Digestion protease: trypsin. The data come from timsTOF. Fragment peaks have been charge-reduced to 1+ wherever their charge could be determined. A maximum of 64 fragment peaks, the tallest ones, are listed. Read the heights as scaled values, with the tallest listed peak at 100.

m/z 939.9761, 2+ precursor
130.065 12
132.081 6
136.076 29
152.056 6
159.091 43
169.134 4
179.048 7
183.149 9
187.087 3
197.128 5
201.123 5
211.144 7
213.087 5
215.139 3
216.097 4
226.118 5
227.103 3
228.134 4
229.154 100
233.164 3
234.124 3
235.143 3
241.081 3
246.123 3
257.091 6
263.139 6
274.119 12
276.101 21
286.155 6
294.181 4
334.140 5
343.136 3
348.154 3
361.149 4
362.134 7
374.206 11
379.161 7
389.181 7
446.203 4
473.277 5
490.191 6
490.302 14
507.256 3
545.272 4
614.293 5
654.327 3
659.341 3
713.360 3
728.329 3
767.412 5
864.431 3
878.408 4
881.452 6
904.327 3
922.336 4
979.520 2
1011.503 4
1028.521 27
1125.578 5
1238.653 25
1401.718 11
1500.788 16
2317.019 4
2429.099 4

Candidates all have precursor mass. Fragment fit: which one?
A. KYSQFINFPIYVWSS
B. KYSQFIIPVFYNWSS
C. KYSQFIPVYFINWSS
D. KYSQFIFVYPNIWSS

Answer A: KYSQFINFPIYVWSS.

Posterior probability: 99%
Ions assigned:
379.161: y3
507.256: b4
654.327: b5
767.412: b6
881.452: b7
1028.521: b8
1125.578: b9
1238.653: b10
1401.718: b11
1500.788: b12
361.149: y3-18
864.431: b7-17
1011.503: b8-17
374.206: internal PIY
473.277: internal PIYV
136.076: immonium Y
159.091: immonium W